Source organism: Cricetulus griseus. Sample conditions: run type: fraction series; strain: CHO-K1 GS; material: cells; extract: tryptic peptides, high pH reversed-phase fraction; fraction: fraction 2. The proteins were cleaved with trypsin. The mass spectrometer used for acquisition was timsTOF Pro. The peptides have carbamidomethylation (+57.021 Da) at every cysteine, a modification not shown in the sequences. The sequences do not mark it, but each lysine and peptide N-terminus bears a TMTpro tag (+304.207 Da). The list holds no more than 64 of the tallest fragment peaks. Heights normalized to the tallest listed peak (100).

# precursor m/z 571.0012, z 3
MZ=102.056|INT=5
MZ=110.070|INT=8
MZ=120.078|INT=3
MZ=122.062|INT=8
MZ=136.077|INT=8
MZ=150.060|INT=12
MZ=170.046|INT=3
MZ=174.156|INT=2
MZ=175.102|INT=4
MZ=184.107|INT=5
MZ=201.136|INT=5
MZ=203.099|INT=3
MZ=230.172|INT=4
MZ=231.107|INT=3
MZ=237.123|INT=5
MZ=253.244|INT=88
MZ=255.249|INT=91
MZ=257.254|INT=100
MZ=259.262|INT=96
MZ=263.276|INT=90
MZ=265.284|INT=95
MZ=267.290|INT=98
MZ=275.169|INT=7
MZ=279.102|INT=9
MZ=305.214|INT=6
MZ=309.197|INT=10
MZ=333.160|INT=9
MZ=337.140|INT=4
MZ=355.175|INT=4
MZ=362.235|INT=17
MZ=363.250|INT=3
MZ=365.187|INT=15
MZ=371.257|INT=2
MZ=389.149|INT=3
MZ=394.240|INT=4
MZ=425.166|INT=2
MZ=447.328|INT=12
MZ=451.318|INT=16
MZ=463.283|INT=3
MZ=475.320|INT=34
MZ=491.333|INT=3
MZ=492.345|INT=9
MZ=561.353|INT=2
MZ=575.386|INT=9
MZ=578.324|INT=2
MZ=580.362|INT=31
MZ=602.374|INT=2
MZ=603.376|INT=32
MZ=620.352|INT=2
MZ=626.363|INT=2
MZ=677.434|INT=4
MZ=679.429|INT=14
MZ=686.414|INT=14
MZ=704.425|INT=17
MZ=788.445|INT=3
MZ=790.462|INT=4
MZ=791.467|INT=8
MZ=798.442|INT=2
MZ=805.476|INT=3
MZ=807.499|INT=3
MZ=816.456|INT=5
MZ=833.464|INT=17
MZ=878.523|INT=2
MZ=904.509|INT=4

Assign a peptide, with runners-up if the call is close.
1. GLQTEAQVEK (secure)

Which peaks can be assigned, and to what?
Imm-E at 102.056 | cleaved tag at 305.214 | b1+ at 362.235 | a2+ at 447.328 | y1+ at 451.318 | b2+ at 475.320 | a3+ at 575.386 | y2+ at 580.362 | b3+ at 603.376 | y3+ at 679.429 | b4-H2O+ at 686.414 | b4+ at 704.425 | y4-NH3+ at 790.462 | a5+ at 805.476 | b5+ at 833.464 | y5+ at 878.523 | b6+ at 904.509

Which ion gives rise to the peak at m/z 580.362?
Identity of m/z 580.362: y2+ - the last 2 residues (EK), charge 1+.